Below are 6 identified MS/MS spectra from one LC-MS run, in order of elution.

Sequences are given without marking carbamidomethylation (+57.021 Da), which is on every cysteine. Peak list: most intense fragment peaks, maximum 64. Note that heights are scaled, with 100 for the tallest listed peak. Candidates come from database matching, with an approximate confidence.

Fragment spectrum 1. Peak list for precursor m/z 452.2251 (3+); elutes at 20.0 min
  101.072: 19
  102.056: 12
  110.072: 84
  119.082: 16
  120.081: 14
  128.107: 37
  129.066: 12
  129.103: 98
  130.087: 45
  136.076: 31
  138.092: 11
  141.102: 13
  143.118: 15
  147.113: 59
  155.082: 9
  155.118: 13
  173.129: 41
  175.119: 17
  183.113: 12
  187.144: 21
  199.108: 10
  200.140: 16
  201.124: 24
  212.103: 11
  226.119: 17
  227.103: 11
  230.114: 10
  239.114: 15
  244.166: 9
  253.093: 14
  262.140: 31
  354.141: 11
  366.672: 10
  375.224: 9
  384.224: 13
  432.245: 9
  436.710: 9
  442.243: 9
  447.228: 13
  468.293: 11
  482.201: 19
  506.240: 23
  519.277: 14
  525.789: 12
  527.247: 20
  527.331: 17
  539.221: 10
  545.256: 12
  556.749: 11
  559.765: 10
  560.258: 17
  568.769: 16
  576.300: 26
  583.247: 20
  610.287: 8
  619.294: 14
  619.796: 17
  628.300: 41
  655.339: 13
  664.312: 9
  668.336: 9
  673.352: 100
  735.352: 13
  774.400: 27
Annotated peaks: 147.113 -> y1+ | 262.140 -> y2+ | 375.224 -> y3+ | 432.245 -> y4+ | 519.277 -> y5+ | 576.300 -> y6+ | 673.352 -> y7+ | 774.400 -> y8+ | 628.300 -> y12++ | 201.124 -> b2+ | 129.103 -> y1-H2O+ | 130.087 -> y1-NH3+ | 655.339 -> y7-H2O+ | 447.228 -> y9-H2O++ | 568.769 -> y11-H2O++ | 619.294 -> y12-H2O++ | 183.113 -> b2-H2O+ | 173.129 -> a2+ | 155.082 -> int PG | 199.108 -> int TP | 212.103 -> int TQ-H2O | 230.114 -> int TQ | 239.114 -> int HT | 253.093 -> int DH | 354.141 -> int DHT | 482.201 -> int TQDH | 527.247 -> int PGSGLD | 101.072 -> immonium Q | 110.072 -> immonium H | 619.796 -> y12-H2O++ isotope
First choice: VTQDHTPGSGLDK, almost certain, 99%

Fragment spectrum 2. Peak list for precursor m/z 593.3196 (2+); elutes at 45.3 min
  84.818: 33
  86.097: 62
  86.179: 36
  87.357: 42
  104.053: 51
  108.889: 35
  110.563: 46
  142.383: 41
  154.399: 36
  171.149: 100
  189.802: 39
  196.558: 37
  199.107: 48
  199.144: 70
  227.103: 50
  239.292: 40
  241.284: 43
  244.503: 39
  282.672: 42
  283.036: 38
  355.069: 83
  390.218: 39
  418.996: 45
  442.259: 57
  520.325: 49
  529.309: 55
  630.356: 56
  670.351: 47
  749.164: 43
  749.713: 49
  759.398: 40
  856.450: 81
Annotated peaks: 529.309 -> y5+ | 630.356 -> y6+ | 759.398 -> y7+ | 856.450 -> y8+ | 199.144 -> b2+ | 171.149 -> a2+ | 104.053 -> immonium M
First choice: VVMPETAPVSR, almost certain, 99%

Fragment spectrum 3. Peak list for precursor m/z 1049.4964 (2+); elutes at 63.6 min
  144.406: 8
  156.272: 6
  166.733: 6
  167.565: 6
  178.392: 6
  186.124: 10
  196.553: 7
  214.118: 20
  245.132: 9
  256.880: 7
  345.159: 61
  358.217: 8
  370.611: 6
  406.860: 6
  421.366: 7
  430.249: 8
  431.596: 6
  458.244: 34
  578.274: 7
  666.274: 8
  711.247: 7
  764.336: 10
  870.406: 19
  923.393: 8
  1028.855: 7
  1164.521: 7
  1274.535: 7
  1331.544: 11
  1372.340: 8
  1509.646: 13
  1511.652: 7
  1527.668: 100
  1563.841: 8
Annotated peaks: 870.406 -> y8+ | 1331.544 -> y13+ | 666.274 -> y13++ | 1527.668 -> y15+ | 764.336 -> y15++ | 214.118 -> b2+ | 345.159 -> b3+ | 458.244 -> b4+ | 1509.646 -> y15-H2O+ | 186.124 -> a2+ | 430.249 -> a4+ | 245.132 -> int ML | 358.217 -> int MLL
First choice: NVMLLPVGSSDDGAHSQNEK, highly likely, 90%

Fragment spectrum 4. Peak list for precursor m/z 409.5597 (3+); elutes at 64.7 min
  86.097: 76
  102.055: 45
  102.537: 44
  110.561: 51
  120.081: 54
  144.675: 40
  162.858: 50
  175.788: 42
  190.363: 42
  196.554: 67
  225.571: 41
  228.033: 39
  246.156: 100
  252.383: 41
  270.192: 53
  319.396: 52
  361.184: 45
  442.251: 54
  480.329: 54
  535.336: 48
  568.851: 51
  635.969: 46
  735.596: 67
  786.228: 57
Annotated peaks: 246.156 -> y2+ | 361.184 -> y3+ | 270.192 -> b2+ | 480.329 -> b4+ | 86.097 -> immonium L/I | 102.055 -> immonium E
First choice: RIPLAEWDAR, highly likely, 90%

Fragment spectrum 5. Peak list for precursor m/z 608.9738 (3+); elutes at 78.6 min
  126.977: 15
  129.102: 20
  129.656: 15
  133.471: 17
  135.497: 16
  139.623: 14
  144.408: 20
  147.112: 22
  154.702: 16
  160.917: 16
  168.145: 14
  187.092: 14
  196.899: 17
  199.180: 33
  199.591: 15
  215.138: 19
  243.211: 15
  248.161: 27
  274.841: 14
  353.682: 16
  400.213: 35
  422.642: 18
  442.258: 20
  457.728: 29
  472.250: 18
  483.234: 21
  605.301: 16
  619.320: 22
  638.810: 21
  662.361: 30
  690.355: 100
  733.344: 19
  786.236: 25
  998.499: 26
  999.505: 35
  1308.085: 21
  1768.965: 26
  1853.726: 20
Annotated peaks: 147.112 -> y1+ | 248.161 -> y2+ | 998.499 -> y9+ | 472.250 -> b4+ | 619.320 -> b5+ | 690.355 -> b6+ | 457.728 -> b8++ | 638.810 -> b11++ | 129.102 -> y1-H2O+ | 662.361 -> a6+
First choice: SIRDFAHSSFQMGLTK, almost certain, 99%

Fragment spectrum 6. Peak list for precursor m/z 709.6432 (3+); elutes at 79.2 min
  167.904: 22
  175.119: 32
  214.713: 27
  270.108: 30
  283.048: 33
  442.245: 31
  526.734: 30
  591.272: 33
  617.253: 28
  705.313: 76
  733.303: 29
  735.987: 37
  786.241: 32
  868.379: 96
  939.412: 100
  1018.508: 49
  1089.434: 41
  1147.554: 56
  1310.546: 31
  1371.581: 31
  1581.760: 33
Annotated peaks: 175.119 -> y1+ | 591.272 -> y5+ | 705.313 -> y6+ | 868.379 -> y7+ | 939.412 -> y8+ | 617.253 -> b6+ | 1089.434 -> b10+ | 270.108 -> int PGD | 733.303 -> int PYLEDD
First choice: SPGDPYLEDDVAYNSEAER, highly likely, 90%

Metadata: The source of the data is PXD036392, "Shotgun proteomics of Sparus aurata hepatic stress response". Species of origin: Sparus aurata. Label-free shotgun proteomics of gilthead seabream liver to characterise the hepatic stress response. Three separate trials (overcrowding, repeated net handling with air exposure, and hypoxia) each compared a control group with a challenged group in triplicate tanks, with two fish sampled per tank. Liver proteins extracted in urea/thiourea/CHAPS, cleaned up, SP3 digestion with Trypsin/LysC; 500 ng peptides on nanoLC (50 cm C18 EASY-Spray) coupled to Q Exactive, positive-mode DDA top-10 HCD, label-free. Conditions of this sample: material: liver; trial: hypoxia; time: 48 h. Peptides were produced with trypsin as the protease. What were the spectra measured on? Q Exactive.